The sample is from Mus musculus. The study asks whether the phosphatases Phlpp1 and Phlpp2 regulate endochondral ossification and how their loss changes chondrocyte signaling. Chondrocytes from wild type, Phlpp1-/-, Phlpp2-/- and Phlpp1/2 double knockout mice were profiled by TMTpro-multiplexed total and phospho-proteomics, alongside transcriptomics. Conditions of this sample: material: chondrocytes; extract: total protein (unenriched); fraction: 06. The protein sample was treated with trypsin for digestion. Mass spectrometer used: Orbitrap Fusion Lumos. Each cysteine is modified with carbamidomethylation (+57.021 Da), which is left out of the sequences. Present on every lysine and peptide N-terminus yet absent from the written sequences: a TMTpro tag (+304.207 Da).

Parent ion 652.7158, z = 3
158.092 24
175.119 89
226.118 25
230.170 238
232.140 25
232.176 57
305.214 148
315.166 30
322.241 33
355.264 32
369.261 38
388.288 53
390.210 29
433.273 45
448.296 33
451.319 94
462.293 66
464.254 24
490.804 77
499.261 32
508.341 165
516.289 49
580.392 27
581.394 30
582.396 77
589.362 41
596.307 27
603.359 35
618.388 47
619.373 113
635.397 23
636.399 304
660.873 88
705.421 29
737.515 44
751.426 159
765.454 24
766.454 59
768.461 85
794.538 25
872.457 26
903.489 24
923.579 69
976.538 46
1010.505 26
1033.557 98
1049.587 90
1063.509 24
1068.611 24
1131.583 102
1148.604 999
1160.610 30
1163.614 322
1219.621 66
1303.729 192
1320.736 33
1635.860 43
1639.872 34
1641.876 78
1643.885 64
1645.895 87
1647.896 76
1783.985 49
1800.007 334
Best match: KGEGPQN(deam)QGK
Posterior probability: 99%
Lower-ranked matches: none
PTMs: deamidation on N7; Elemental formula: C66[13C]21H145N17[15N]6O26; Monoisotopic mass: 1955.1258 Da; Bonds covered: 8 of 9; Protein: Ribosome-binding protein 1 (Rrbp1, Q99PL5)
Peak annotations:
cleaved tag: 305.214
b_1++: 369.261
y_1: 451.319
b_3++: 462.293
b_4++: 490.804
y_2: 508.341
b_6++: 603.359
y_3-H2O: 618.388
y_3-NH3: 619.373
y_3: 636.399
b_7++: 660.873
b_1: 737.515
y_4: 751.426
b_2: 794.538
b_3: 923.579
y_6: 976.538
y_7: 1033.557
y_9: 1219.621
b_7: 1320.736